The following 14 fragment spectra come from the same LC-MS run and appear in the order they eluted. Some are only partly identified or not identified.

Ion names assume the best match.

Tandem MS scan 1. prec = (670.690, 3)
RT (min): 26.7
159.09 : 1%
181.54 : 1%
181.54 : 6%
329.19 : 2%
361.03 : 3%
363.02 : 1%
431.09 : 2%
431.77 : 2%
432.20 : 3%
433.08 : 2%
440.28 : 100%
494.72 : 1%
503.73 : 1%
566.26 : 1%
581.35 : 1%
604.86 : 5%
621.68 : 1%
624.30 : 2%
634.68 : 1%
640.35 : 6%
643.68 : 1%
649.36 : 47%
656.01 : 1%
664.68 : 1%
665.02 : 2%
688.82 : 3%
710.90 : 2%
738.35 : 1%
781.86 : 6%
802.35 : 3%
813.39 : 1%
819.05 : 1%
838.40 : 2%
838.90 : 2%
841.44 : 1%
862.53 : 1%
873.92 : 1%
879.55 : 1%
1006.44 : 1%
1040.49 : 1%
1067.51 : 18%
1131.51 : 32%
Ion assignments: 329.19 (y_3) | 431.77 (y_8-17^2+) | 440.28 (y_8^2+) | 566.26 (b_10^2+) | 581.35 (y_5-17) | 604.86 (y_11^2+) | 621.68 (y_17^3+) | 649.36 (precursor-64^3+) | 664.68 (precursor-18^3+) | 665.02 (precursor-17^3+) | 710.90 (y_13^2+) | 738.35 (b_7-64) | 802.35 (b_7) | 841.44 (b_15^2+) | 862.53 (y_8-17) | 879.55 (y_8) | 1067.51 (b_10-64) | 1131.51 (b_10)
Peptide candidates:
  M(ox)ATNRPDTLDPALLRPGR, tentative

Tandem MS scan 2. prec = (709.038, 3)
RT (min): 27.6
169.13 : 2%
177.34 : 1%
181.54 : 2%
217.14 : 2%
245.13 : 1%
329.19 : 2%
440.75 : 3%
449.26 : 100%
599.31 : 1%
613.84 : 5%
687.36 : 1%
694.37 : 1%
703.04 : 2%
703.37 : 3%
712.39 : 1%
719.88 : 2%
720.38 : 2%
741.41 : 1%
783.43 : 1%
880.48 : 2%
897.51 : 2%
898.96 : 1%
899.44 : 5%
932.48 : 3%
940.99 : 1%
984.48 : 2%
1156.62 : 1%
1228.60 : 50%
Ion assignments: 217.14 (a_2) | 245.13 (b_2) | 329.19 (y_3) | 440.75 (y_8-17^2+) | 449.26 (y_8^2+) | 599.31 (y_5-17) | 613.84 (y_11^2+) | 687.36 (b_6) | 703.04 (precursor-18^3+) | 703.37 (precursor-17^3+) | 712.39 (y_6-17) | 719.88 (y_13^2+) | 720.38 (y_13^2+ isotope) | 783.43 (y_7-17) | 880.48 (y_8-17) | 897.51 (y_8) | 898.96 (b_16^2+) | 899.44 (b_8) | 932.48 (y_17-17^2+) | 940.99 (y_17^2+) | 1228.60 (b_11)
Peptide candidates:
  LMATNRPDTLDPALMRPGR, good
Theoretical neutral mass: 2124.0932 Da
Protein match: 26S proteasome regulatory subunit 7 (PSMC2, P35998)

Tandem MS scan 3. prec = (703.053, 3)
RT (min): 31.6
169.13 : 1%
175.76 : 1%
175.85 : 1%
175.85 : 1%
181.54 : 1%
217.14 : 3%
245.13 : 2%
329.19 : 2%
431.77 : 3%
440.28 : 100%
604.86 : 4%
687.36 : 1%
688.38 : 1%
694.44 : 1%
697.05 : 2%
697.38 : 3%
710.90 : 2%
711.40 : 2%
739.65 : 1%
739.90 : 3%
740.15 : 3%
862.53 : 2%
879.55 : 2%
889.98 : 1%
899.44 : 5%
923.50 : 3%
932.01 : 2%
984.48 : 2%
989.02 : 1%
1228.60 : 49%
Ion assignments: 217.14 (a_2) | 245.13 (b_2) | 329.19 (y_3) | 431.77 (y_8-17^2+) | 440.28 (y_8^2+) | 604.86 (y_11^2+) | 687.36 (b_6) | 694.44 (y_6-17) | 697.05 (precursor-18^3+) | 697.38 (precursor-17^3+) | 710.90 (y_13^2+) | 711.40 (y_13^2+ isotope) | 862.53 (y_8-17) | 879.55 (y_8) | 889.98 (b_16^2+) | 899.44 (b_8) | 923.50 (y_17-17^2+) | 932.01 (y_17^2+) | 989.02 (y_18-17^2+) | 1228.60 (b_11)
Peptide candidates:
  IMATNRPDTLDPALLRPGR, good
Theoretical neutral mass: 2106.1368 Da
Protein match: 26S proteasome regulatory subunit 10B (PSMC6, P62333)

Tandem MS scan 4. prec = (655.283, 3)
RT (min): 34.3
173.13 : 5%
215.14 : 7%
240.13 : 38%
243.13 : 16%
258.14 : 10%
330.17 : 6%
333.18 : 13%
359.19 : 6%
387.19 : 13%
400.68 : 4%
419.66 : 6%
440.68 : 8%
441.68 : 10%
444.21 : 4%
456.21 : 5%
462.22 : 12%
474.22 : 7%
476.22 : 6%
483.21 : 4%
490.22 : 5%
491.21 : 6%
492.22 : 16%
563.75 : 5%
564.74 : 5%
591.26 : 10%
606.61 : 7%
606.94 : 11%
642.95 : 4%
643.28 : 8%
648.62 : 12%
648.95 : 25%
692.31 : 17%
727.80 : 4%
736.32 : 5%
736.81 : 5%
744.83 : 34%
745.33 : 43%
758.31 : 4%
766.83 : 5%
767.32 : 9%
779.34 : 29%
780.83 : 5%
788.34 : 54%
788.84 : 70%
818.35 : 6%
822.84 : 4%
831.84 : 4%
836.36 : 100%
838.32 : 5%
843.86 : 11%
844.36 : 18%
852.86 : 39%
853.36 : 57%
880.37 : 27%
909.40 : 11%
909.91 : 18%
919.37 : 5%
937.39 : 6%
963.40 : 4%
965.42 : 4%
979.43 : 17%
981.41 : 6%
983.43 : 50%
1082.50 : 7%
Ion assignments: nothing assigned
Peptide candidates: unassigned

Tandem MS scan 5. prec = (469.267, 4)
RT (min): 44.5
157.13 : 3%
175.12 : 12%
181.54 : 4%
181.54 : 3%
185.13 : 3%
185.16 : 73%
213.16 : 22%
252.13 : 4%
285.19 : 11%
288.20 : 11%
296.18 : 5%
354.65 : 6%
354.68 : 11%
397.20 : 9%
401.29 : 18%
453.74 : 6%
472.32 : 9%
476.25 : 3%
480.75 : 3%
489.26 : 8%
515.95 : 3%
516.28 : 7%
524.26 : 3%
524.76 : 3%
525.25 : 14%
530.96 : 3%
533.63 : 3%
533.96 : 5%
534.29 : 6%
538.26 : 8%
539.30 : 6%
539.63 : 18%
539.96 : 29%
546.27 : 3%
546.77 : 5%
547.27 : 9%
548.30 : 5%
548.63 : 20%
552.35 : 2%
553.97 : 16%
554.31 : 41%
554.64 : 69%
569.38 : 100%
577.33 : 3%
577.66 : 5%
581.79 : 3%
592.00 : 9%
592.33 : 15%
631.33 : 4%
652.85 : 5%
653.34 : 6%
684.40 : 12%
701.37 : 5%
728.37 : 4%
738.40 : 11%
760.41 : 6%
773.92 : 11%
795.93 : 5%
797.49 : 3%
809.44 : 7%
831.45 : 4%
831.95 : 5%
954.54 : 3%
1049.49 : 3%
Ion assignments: 157.13 (int. IA-28) | 175.12 (y_1) | 185.13 (int. IA) | 185.16 (a_2) | 213.16 (b_2) | 285.19 (y_5^2+) | 288.20 (y_2) | 401.29 (y_3) | 472.32 (y_4) | 516.28 (y_9-18^2+) | 530.96 (y_14^3+) | 552.35 (y_5-17) | 554.64 (y_15^3+) | 569.38 (y_5) | 592.33 (y_16^3+) | 653.34 (b_12^2+) | 684.40 (y_6) | 701.37 (y_12-17^2+) | 760.41 (y_13^2+) | 795.93 (y_14^2+) | 797.49 (y_7) | 831.45 (y_15^2+) | 831.95 (y_15^2+ isotope)
Peptide candidates:
  VIAATNRVDILDPALLR + an aluminium ion in place of three protons (+23.958 Da) (site open), good
Protein match: 26S proteasome regulatory subunit 6A (PSMC3, P17980)

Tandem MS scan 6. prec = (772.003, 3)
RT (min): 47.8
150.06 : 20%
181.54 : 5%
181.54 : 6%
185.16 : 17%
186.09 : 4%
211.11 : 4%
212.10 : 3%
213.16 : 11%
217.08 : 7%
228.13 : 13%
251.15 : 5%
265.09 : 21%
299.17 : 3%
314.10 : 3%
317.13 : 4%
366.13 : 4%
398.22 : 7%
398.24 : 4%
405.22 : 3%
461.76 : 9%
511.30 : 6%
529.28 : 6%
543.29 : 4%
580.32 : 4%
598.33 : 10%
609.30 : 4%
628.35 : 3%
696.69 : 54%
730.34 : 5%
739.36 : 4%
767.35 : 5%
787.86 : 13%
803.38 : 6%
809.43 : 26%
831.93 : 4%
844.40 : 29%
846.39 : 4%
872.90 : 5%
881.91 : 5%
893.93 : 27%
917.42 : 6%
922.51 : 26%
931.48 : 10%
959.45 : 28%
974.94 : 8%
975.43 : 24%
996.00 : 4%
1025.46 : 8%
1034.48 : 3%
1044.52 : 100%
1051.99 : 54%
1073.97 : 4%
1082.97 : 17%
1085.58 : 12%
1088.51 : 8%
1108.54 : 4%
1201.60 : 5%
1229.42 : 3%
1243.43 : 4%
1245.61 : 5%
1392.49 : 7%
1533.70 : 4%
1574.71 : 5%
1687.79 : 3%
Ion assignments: 150.06 (y_1) | 186.09 (int. GAG) | 251.15 (b_2) | 265.09 (y_2) | 366.13 (y_3) | 398.22 (b_3) | 405.22 (b_7^2+) | 461.76 (b_8^2+) | 511.30 (b_4) | 543.29 (b_9^2+) | 580.32 (b_5-18) | 598.33 (b_5) | 767.35 (b_13^2+) | 809.43 (b_7) | 846.39 (b_15^2+) | 872.90 (b_16-18^2+) | 881.91 (b_16^2+) | 917.42 (b_17^2+) | 922.51 (b_8) | 974.94 (b_18^2+) | 1025.46 (b_19^2+) | 1073.97 (b_20-18^2+) | 1082.97 (b_20^2+) | 1085.58 (b_9) | 1229.42 (y_12) | 1245.61 (b_10) | 1392.49 (y_13) | 1533.70 (b_13)
Peptide candidates:
  IHFISPNIYC(cam)C(cam)GAGTAADTDM, firm
Theoretical neutral mass: 2312.9864 Da
Protein match: Proteasome subunit beta type-7 (PSMB7, Q99436)

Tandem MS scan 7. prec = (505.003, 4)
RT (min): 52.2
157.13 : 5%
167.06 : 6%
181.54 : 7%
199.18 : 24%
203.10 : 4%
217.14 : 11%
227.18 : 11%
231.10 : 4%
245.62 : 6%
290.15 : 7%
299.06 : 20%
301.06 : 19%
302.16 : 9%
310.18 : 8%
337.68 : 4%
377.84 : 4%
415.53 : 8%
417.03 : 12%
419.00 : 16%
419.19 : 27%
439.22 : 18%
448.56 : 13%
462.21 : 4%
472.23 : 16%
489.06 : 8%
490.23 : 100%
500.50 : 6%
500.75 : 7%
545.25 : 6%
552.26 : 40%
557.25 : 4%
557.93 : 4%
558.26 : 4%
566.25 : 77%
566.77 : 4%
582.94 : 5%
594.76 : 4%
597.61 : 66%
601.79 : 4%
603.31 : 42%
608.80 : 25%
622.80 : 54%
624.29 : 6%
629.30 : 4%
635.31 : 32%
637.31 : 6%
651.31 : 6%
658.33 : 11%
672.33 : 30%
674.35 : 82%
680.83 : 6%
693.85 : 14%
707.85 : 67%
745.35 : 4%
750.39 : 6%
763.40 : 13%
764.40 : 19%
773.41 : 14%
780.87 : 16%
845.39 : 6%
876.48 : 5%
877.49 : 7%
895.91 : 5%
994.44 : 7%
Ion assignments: 199.18 (a_2) | 203.10 (int. TE-28) | 227.18 (b_2) | 231.10 (int. TE) | 245.62 (y_4^2+) | 290.15 (y_2) | 302.16 (y_5^2+) | 337.68 (y_6^2+) | 419.19 (y_3) | 490.23 (y_4) | 500.50 (precursor-18^4+) | 500.75 (precursor-17^4+) | 557.25 (b_10-18^2+) | 566.25 (b_10^2+) | 597.61 (y_16^3+) | 603.31 (y_5) | 622.80 (b_11^2+) | 624.29 (y_11^2+) | 635.31 (y_17^3+) | 672.33 (b_12^2+) | 674.35 (y_6) | 680.83 (y_12^2+) | 707.85 (b_13^2+) | 745.35 (y_13^2+) | 764.40 (b_14^2+) | 773.41 (y_7) | 780.87 (y_14^2+) | 845.39 (y_15^2+) | 895.91 (y_16^2+) | 994.44 (b_9)
Peptide candidates:
  ILTEAEIDAHLVALAERD and a calcium ion in place of two protons (+37.947 Da), position not fixed by the fragments, good
Protein match: Proteasome subunit alpha type-6 (PSMA6, P60900)

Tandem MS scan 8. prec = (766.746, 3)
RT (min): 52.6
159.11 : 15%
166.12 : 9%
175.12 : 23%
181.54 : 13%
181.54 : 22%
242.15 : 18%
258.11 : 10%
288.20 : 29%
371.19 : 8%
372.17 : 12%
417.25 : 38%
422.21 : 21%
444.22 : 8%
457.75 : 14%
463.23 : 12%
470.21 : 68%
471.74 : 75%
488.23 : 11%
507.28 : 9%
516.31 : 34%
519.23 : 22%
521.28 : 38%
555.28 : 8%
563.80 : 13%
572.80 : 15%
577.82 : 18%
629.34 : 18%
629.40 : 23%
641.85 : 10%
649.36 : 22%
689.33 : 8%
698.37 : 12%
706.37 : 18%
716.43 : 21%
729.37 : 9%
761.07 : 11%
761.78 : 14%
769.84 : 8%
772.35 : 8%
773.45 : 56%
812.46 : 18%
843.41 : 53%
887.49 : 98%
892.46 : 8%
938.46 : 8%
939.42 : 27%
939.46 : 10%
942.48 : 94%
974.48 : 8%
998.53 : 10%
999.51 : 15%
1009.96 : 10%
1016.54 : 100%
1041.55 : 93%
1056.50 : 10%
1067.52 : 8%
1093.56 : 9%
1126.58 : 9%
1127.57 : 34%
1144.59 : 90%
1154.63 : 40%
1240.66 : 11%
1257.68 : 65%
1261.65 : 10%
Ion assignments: 175.12 (y_1) | 242.15 (int. IQ) | 258.11 (int. QE) | 288.20 (y_2) | 371.19 (int. IQE) | 372.17 (b_3) | 417.25 (y_3) | 422.21 (b_7^2+) | 463.23 (b_8-17^2+) | 471.74 (b_8^2+) | 516.31 (y_4) | 519.23 (b_4) | 521.28 (b_9^2+) | 563.80 (y_10-18^2+) | 572.80 (y_10^2+) | 577.82 (b_10^2+) | 629.34 (y_11^2+) | 629.40 (y_5) | 641.85 (b_11^2+) | 706.37 (b_12^2+) | 716.43 (y_6) | 729.37 (b_6) | 761.07 (precursor-17^3+) | 773.45 (y_7) | 843.41 (b_7) | 887.49 (y_8) | 942.48 (b_8) | 998.53 (y_9-18) | 999.51 (y_9-17) | 1016.54 (y_9) | 1041.55 (b_9) | 1126.58 (y_10-18) | 1127.57 (y_10-17) | 1144.59 (y_10) | 1154.63 (b_10) | 1240.66 (y_11-17) | 1257.68 (y_11)
Peptide candidates:
  YAHFPINVVIQENGSLVEIR, firm
Theoretical neutral mass: 2297.2168 Da
Protein match: Large ribosomal subunit protein uL6 (RPL9, P32969)

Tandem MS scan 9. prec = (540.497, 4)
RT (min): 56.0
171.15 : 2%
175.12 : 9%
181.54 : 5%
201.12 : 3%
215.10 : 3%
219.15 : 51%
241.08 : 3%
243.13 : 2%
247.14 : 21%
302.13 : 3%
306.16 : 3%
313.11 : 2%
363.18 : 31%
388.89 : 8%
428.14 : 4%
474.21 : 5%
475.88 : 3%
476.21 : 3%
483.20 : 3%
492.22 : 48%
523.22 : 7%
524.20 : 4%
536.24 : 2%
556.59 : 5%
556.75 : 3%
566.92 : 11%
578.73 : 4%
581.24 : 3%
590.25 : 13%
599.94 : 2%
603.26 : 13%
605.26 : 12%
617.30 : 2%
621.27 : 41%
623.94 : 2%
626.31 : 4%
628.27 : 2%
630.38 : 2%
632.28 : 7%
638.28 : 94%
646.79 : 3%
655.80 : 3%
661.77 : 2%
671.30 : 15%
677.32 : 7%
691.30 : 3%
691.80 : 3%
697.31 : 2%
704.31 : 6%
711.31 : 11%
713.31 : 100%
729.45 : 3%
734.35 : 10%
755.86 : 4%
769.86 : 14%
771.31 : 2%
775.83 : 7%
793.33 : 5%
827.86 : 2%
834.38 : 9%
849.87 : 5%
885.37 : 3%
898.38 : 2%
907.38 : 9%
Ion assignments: nothing assigned
Peptide candidates: unidentified

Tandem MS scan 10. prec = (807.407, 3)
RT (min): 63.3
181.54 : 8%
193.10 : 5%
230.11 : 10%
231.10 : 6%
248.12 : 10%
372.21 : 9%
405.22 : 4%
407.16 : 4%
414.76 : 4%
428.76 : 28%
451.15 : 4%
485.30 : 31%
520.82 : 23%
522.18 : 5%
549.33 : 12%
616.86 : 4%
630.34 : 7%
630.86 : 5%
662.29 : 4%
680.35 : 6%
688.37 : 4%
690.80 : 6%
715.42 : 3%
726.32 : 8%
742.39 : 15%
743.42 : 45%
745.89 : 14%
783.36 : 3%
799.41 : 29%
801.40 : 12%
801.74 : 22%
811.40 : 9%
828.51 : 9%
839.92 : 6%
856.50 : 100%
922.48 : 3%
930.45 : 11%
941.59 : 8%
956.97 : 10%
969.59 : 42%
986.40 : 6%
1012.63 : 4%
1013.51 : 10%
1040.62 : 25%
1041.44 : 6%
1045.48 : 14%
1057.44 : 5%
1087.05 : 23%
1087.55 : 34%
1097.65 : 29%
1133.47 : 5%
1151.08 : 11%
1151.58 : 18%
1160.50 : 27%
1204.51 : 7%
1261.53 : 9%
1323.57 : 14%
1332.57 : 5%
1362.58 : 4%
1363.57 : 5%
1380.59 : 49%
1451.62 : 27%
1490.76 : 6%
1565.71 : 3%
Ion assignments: 230.11 (y_2-18) | 231.10 (y_2-17) | 248.12 (y_2) | 372.21 (b_7^2+) | 405.22 (int. GPHI) | 407.16 (int. AGYD) | 428.76 (b_8^2+) | 451.15 (int. GYDD) | 485.30 (b_9^2+) | 520.82 (b_10^2+) | 549.33 (b_11^2+) | 630.34 (b_6) | 630.86 (b_12^2+) | 662.29 (y_11^2+) | 688.37 (b_13^2+) | 690.80 (y_12^2+) | 715.42 (a_7) | 726.32 (y_13^2+) | 742.39 (y_6) | 743.42 (b_7) | 745.89 (b_14^2+) | 799.41 (y_7) | 801.40 (precursor-18^3+) | 801.74 (precursor-17^3+) | 811.40 (b_15^2+) | 828.51 (a_8) | 839.92 (b_16^2+) | 856.50 (b_8) | 930.45 (y_8) | 941.59 (a_9) | 956.97 (b_18^2+) | 969.59 (b_9) | 1012.63 (a_10) | 1013.51 (b_19^2+) | 1040.62 (b_10) | 1045.48 (y_9) | 1087.05 (b_20^2+) | 1087.55 (b_20^2+ isotope) | 1097.65 (b_11) | 1151.08 (b_21^2+) | 1151.58 (b_21^2+ isotope) | 1160.50 (y_10) | 1323.57 (y_11) | 1362.58 (y_12-18) | 1363.57 (y_12-17) | 1380.59 (y_12) | 1451.62 (y_13) | 1490.76 (b_14)
Peptide candidates:
  RPYGVGLLIAGYDDMGPHIFQT, firm
Theoretical neutral mass: 2419.1995 Da
Protein match: Proteasome subunit alpha type-1 (PSMA1, P25786)

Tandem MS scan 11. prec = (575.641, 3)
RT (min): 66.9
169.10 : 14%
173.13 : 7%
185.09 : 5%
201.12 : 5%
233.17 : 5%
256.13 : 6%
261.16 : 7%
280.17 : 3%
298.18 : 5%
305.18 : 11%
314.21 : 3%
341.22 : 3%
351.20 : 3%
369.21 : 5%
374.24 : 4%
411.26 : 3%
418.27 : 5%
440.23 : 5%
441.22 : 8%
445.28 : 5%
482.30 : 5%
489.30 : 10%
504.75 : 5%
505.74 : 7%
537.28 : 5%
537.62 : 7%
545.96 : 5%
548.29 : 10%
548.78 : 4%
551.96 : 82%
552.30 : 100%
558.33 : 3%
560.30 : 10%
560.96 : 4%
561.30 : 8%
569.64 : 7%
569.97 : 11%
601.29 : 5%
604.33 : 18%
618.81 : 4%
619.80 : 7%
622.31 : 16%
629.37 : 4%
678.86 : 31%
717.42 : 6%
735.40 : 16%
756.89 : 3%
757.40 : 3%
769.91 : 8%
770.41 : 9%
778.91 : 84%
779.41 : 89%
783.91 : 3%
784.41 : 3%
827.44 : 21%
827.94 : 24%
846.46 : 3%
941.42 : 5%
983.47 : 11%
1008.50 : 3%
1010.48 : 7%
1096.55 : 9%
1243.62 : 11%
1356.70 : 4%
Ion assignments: 169.10 (b_2) | 185.09 (int. PS) | 201.12 (y_4-17^2+) | 256.13 (b_3) | 280.17 (int. PSI-18) | 298.18 (int. PSI) | 305.18 (y_3) | 314.21 (int. SII) | 341.22 (a_4) | 351.20 (b_4-18) | 369.21 (b_4) | 411.26 (int. PSII) | 418.27 (y_4) | 482.30 (b_5) | 489.30 (y_5) | 548.78 (y_10^2+) | 551.96 (y_15^3+) | 552.30 (y_15^3+ isotope) | 558.33 (int. PSIIF) | 569.64 (precursor-18^3+) | 569.97 (precursor-17^3+) | 604.33 (y_6) | 622.31 (y_11^2+) | 629.37 (b_6) | 678.86 (y_12^2+) | 717.42 (y_7) | 735.40 (y_13^2+) | 769.91 (y_14-18^2+) | 770.41 (y_14-18^2+ isotope) | 778.91 (y_14^2+) | 779.41 (y_14^2+ isotope) | 827.44 (y_15^2+) | 827.94 (y_15^2+ isotope) | 983.47 (y_9) | 1008.50 (b_9) | 1096.55 (y_10) | 1243.62 (y_11) | 1356.70 (y_12)
Peptide candidates:
  APSIIFIDELDAIGTK plus a sodium ion in place of a proton (+21.982 Da), site not determined, good
Protein match: 26S proteasome regulatory subunit 6A (PSMC3, P17980)

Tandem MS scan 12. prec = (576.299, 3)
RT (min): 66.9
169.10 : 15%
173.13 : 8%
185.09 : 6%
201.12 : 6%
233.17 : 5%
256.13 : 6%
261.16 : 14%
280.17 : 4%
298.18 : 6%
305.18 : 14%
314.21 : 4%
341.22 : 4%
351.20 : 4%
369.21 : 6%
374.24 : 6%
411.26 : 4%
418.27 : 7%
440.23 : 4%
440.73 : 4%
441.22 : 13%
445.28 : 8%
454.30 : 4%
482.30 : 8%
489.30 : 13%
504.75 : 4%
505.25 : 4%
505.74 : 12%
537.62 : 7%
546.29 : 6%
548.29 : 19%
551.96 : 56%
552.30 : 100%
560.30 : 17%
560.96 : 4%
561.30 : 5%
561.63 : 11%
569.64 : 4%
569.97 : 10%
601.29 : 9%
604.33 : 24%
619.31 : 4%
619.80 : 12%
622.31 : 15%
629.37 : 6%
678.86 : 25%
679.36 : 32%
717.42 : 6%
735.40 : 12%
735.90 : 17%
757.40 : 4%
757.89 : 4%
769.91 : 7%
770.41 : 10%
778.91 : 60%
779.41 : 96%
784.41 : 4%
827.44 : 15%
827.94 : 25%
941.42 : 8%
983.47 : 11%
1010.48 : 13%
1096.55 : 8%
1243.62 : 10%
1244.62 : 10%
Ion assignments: 169.10 (b_2) | 201.12 (y_4-17^2+) | 256.13 (b_3) | 305.18 (y_3) | 341.22 (a_4) | 351.20 (b_4-18) | 369.21 (b_4) | 418.27 (y_4) | 454.30 (a_5) | 482.30 (b_5) | 489.30 (y_5) | 604.33 (y_6) | 629.37 (b_6) | 717.42 (y_7) | 1010.48 (b_9)
Peptide candidates:
  APSIIFIDELDAIGTK and an aluminium ion in place of three protons (+23.958 Da), position not fixed by the fragments, tentative

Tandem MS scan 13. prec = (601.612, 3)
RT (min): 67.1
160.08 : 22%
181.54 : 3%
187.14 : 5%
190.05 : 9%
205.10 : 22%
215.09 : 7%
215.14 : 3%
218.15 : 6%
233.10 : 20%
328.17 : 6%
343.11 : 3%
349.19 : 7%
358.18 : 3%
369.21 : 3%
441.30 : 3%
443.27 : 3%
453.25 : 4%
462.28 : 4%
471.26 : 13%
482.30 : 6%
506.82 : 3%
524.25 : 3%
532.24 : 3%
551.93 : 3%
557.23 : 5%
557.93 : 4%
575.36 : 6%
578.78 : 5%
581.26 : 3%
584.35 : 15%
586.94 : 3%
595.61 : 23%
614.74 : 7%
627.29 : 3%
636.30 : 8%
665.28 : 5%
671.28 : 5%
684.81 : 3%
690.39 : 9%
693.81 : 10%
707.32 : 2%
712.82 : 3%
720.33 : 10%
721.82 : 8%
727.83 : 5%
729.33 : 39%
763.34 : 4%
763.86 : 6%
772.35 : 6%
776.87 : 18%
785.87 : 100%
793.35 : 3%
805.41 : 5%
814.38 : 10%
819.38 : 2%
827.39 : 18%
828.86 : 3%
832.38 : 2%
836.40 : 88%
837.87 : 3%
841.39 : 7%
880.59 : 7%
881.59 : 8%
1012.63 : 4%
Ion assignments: 187.14 (int. TL-28) | 205.10 (a_2) | 215.09 (b_2-18) | 215.14 (int. TL) | 218.15 (y_2) | 233.10 (b_2) | 328.17 (b_3-18) | 349.19 (y_3) | 462.28 (y_4) | 524.25 (y_14^3+) | 532.24 (b_5) | 557.93 (y_15^3+) | 575.36 (y_5) | 578.78 (y_10^2+) | 595.61 (precursor-18^3+) | 627.29 (y_11-18^2+) | 636.30 (y_11^2+) | 684.81 (y_12-18^2+) | 690.39 (y_6) | 693.81 (y_12^2+) | 720.33 (y_13-18^2+) | 729.33 (y_13^2+) | 776.87 (y_14-18^2+) | 785.87 (y_14^2+) | 827.39 (y_15-18^2+) | 836.40 (y_15^2+)
Peptide candidates:
  MTLADDVTLDDLIMAK and a calcium ion in place of two protons (+37.947 Da), position not fixed by the fragments, good
Protein match: 26S proteasome regulatory subunit 4 (PSMC1, P62191)

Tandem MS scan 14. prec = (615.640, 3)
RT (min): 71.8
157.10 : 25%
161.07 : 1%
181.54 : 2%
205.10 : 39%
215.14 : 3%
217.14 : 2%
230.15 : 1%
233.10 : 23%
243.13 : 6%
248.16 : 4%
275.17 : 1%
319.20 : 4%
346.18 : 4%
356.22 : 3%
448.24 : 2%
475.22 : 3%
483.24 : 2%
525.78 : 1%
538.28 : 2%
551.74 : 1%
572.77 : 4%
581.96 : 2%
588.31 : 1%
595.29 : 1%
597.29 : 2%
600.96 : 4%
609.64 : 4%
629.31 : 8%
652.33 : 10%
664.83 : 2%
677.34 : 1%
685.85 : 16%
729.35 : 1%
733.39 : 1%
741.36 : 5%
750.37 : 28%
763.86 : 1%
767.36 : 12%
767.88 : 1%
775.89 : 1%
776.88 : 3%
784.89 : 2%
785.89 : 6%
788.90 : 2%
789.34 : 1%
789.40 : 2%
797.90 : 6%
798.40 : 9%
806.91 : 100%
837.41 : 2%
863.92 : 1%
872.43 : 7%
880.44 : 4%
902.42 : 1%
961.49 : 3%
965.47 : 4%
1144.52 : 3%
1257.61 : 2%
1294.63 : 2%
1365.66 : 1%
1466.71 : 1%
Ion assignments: nothing assigned
Peptide candidates: no confident match

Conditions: The sample was prepared from Homo sapiens. Cells crosslinked with SDA and UV, streptavidin pull-down, TEV elution, digestion; peptides fractionated by size exclusion (Superdex 30) then SCX; Orbitrap Eclipse, BoxCar acquisition, optional FAIMS. Conditions of this sample: treatment: in situ SDA crosslinking with UV; fraction: SEC fraction 7. Cleavage enzyme: trypsin. Run on Orbitrap Eclipse.